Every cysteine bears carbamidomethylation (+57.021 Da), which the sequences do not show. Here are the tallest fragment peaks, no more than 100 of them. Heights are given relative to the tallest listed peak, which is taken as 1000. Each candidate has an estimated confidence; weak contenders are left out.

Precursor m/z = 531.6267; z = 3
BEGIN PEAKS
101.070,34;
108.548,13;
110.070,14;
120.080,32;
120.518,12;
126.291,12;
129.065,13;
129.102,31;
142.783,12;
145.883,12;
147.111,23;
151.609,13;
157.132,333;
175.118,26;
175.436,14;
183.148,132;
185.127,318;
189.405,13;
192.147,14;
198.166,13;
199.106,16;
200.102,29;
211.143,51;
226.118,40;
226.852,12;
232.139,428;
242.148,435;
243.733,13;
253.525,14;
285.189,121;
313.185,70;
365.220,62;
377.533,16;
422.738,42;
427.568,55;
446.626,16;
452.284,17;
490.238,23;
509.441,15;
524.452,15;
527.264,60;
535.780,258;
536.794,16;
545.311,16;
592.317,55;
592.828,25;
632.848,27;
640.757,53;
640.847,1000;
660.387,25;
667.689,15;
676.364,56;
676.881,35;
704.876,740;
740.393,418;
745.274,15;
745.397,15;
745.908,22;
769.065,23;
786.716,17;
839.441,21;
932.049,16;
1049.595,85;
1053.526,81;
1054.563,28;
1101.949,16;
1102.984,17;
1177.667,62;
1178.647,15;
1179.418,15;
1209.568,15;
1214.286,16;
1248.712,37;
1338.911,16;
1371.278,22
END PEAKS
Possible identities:
  LAGAPLPEDRIIDGR (confidence 99%)
Modified residues: none; Monoisotopic mass: 1591.8682 Da; Cleavages seen: 9 of 14; Residues the ladder does not order: P7-D9, R10-D13
Matched peaks:
| m/z | ion |
|---|---|
| 101.070 | internal AG-CO |
| 129.065 | internal AG |
| 157.132 | a2 |
| 175.118 | y1 |
| 183.148 | internal PL-CO |
| 185.127 | b2 |
| 200.102 | internal AGA |
| 211.143 | internal PL |
| 226.118 | internal GAP |
| 232.139 | y2 |
| 242.148 | b3 |
| 285.189 | a4 |
| 313.185 | b4 |
| 365.220 | y6²⁺ |
| 527.264 | y9-NH3²⁺ |
| 535.780 | y9²⁺ |
| 592.317 | y10²⁺ |
| 640.847 | y11²⁺ |
| 676.364 | y12²⁺ |
| 704.876 | y13²⁺ |
| 740.393 | y14²⁺ |
| 1053.526 | y9-NH3 |

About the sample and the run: Origin (species): Homo sapiens. Protease used: trypsin. Note that fragmentation was by HCD.